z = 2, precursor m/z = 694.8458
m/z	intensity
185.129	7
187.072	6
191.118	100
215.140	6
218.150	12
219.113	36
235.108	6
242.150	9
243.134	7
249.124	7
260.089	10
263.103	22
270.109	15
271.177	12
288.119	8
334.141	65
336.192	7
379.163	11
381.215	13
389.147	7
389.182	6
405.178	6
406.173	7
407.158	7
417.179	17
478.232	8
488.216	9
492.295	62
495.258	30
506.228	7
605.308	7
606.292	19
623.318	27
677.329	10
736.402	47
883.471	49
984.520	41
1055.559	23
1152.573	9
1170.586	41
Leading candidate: AFDATFLQNYAK [0.99]
Mods: none
Molecular formula: C65H93N15O19
Matched intensity: 78%
Bonds covered: 9 of 11
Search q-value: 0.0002
Protein: Multidrug resistance protein, AcrB/AcrD family (CT1287, Q8KCX0)
Residues: 148-159
Organism: Chlorobaculum tepidum
Fragment annotation:
187.072 int(DA)
191.118 a2
218.150 y2
219.113 b2
235.108 int(YA)
242.150 int(LQ)
249.124 int(TF)
263.103 int(FD)
270.109 int(DAT-H2O)
288.119 int(DAT)
334.141 b3
381.215 y3
405.178 b4
406.173 int(QNY)
478.232 y4-NH3
488.216 b5-H2O
495.258 y4
506.228 b5
606.292 y5-NH3
623.318 y5
736.402 y6
883.471 y7
984.520 y8
1055.559 y9
1152.573 y10-H2O
1170.586 y10

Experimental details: Derived from Chlorobaculum tepidum TLS. Conditions of this sample: material: extracellular sulfur globules; time: 40 hours post incubation. Digestion was done with trypsin. The data were collected using HCD fragmentation.